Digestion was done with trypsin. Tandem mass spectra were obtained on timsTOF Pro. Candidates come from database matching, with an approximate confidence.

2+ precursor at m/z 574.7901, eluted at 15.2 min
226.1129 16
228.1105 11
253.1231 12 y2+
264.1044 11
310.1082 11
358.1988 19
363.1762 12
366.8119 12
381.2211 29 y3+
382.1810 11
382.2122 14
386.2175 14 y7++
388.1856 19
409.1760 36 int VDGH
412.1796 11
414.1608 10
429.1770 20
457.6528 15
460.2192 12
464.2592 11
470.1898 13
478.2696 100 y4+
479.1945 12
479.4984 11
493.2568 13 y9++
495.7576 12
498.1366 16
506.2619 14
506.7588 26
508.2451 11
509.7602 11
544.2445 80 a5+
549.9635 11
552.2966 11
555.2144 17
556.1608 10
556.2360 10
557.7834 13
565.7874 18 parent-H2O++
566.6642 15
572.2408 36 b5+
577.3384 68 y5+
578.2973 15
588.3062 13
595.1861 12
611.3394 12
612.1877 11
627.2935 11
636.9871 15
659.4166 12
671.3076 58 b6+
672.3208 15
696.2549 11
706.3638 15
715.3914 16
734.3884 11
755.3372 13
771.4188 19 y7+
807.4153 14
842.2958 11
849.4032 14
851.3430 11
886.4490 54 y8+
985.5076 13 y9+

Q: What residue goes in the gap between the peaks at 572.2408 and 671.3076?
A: The spacing of 99.0668 matches valine (V), whose residue mass is 99.0684.

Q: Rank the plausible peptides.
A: YVDGHVPKPH, probability 0.99

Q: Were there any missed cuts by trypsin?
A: Zero missed sites.

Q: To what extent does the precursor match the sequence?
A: The computed m/z is 574.7960; the error is therefore -10.3 ppm.

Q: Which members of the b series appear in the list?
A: b5 and b6.

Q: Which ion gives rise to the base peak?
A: For m/z 478.2696, the assignment is y4+: the last 4 residues (PKPH), charge 1+.